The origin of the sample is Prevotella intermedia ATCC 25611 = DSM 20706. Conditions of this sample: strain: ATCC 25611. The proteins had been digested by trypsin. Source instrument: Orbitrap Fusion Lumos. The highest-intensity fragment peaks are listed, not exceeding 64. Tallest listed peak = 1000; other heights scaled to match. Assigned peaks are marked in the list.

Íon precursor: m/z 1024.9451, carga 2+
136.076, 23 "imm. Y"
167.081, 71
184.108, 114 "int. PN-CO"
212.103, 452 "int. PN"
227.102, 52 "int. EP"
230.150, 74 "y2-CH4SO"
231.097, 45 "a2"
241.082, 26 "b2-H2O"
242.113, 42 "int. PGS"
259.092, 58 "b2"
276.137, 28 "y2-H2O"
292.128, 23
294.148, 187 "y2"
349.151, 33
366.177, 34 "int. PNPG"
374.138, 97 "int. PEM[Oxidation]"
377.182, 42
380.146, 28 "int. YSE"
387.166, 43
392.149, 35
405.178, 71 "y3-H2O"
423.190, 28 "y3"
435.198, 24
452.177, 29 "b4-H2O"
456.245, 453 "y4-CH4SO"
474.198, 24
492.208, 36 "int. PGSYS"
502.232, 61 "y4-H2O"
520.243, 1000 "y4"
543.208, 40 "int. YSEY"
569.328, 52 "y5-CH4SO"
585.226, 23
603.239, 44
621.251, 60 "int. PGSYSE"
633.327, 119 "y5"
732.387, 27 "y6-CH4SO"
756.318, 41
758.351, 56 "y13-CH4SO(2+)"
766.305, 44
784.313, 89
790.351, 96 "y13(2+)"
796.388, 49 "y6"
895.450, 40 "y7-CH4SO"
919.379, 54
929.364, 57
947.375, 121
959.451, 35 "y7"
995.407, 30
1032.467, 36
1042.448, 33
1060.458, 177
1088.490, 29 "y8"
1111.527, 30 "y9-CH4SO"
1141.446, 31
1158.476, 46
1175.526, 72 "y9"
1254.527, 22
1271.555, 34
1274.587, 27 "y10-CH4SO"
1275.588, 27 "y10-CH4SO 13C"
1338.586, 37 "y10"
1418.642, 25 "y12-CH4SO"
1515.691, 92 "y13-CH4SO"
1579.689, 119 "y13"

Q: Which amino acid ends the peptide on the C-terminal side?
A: Residue: lysine (K).

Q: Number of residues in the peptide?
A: The peptide has 17 residues.

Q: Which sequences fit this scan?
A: EEPNPGSYSEYYIPEM[Oxidation]K (confident, 99%)

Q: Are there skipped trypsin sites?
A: No, none.